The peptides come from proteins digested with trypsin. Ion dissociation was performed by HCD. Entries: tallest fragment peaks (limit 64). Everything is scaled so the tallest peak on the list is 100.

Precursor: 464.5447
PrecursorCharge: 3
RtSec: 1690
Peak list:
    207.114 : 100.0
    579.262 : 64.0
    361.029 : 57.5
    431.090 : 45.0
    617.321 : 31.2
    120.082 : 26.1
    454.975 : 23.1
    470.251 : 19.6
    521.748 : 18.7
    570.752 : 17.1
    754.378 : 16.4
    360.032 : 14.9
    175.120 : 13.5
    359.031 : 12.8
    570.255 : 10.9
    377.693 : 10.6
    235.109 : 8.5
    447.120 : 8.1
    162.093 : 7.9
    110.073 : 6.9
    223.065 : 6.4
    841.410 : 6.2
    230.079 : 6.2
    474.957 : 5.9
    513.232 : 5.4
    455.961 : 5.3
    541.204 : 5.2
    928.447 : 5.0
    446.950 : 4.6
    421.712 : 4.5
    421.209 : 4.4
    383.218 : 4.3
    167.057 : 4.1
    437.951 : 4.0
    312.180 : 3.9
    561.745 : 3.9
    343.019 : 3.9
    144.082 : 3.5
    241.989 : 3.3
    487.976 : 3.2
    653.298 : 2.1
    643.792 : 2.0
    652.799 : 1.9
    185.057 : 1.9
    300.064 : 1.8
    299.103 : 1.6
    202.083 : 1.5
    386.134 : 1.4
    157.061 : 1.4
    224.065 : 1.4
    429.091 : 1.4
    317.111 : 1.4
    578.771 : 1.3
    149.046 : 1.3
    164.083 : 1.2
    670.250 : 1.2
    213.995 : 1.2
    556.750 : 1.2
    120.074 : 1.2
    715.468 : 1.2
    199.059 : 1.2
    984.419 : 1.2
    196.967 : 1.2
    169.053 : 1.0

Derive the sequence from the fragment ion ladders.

The precursor, m/z 464.5447 with charge state 3+, has neutral mass 1390.612 Da.

From a start of water plus a proton (19.018), the y ions read from the C-terminal end:
y1 175.120: +156.102 = R
y2 312.180: +137.060 = H
y3 383.218: +71.038 = A
y4 470.251: +87.033 = S
y5 617.321: +147.070 = F
y6 754.378: +137.057 = H
y7 841.410: +87.032 = S
y8 928.447: +87.037 = S
Subtract the last y ion from the whole peptide (MH+): 463.17 = unidentified residues

These singly charged ions give only part of the sequence: <463.17>SSHFSAHR.

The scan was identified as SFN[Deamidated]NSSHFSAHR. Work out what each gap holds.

SFN[Deamidated]N weighs 463.170, for the gap of 463.17.
The peptide's calculated mass is 1390.601 Da.

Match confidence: 98%
Fragment annotation:
imm(H): 110.073
imm(F): 120.082
y_1+: 175.120
int. NS: 202.083
a_2+: 207.114
int. N[Deamidated]N: 230.079
b_2+: 235.109
int. N[Deamidated]NS-H2O: 299.103
y_2+: 312.180
int. N[Deamidated]NS: 317.111
y_6++: 377.693
y_3+: 383.218
y_7++: 421.209
y_7++ isotope: 421.712
y_4+: 470.251
y_9-NH3++: 513.232
y_9++: 521.748
y_10-H2O++: 570.255
y_10-NH3++: 570.752
y_10++: 579.262
y_5+: 617.321
y_11-H2O++: 643.792
y_11++: 652.799
y_11++ isotope: 653.298
y_6+: 754.378
y_7+: 841.410
y_8+: 928.447